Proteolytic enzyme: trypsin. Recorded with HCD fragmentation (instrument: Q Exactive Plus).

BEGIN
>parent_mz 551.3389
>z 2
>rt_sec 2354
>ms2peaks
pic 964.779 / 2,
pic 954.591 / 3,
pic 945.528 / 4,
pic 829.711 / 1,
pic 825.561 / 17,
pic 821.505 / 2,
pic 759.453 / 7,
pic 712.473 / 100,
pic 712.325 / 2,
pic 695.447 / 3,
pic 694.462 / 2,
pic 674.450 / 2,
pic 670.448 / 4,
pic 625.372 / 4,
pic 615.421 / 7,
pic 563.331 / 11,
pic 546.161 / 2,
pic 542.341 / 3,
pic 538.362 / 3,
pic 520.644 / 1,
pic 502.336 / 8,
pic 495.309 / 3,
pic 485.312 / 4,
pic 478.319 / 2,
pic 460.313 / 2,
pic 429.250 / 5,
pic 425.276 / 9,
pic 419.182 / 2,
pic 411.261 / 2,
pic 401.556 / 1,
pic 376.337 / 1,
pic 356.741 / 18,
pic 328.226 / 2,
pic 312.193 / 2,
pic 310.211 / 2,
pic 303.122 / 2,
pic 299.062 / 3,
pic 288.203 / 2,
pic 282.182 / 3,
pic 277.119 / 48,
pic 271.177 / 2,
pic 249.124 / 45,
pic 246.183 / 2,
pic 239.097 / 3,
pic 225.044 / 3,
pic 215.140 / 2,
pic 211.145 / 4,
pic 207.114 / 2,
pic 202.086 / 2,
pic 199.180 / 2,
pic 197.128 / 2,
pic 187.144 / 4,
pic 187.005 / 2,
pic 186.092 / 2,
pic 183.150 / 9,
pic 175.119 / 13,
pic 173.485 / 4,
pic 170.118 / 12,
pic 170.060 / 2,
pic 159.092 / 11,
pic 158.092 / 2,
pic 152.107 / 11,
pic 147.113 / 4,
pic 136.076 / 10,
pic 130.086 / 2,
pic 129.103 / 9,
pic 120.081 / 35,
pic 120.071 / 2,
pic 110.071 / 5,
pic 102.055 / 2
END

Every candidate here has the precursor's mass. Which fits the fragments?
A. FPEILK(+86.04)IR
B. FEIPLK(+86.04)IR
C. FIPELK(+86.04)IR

B, which is FEIPLK(+86.04)IR. b and y ions with a match: 5 for A, 9 for B and 5 for C.

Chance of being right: 90%
Marked peaks: 175.12 is y1, 288.20 is y2, 502.34 is y3, 615.42 is y4, 712.47 is y5, 356.74 is y5^2, 825.56 is y6, 954.59 is y7, 277.12 is b2, 158.09 is y1-NH3, 271.18 is y2-NH3, 485.31 is y3-NH3, 695.45 is y5-NH3, 249.12 is a2, 183.15 is internal IP-CO, 211.15 is internal IP, 328.23 is internal LK(+86.04), 425.28 is internal PLK(+86.04), 538.36 is internal IPLK(+86.04), 102.06 is imm(E), 120.08 is imm(F)